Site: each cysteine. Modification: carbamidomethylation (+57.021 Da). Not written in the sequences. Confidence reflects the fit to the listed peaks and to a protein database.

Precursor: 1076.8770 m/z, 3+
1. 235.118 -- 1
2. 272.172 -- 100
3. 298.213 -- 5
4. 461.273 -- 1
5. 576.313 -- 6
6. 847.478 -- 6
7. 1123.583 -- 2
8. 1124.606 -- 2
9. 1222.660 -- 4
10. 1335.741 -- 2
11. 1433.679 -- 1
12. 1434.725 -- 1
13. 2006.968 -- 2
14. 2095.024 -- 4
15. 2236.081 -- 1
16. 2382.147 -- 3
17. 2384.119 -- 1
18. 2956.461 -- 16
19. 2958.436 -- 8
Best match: VVVYIGCGERGNEMTEVLVEFPHLIDPR [90%]
PTMs: only the fixed ones; Molecular formula: C143H226N38O43S2; Calculated monoisotopic mass: 3227.6107 Da; Error: -0.5 ppm; Bond coverage: 8 of 27; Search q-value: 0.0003; Protein: A-type ATP synthase subunit A (atpA, A0A060HN08); Stretches of unproven order: I5-E13, M14-V17, E20-F21, P22-D26, P27-R28
Assignments:
  235.12 internal PH
  272.17 y2
  298.21 b3
  461.27 b4
  576.31 internal PHLID
  847.48 y7
  1123.58 y9
  1222.66 y10
  1335.74 y11
  1433.68 b13
  2006.97 b18
  2382.15 b21

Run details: The sample was taken from Nitrososphaera viennensis EN76. Sample details: strain: EN76; material: cells; treatment: copper limitation (TETA chelator); time: 13 days; extract: TRIzol protein extract. Peptides were generated by digestion with trypsin. For these measurements the instrument was Q Exactive Plus. Charge deconvolution was applied to those fragments whose charge was readable.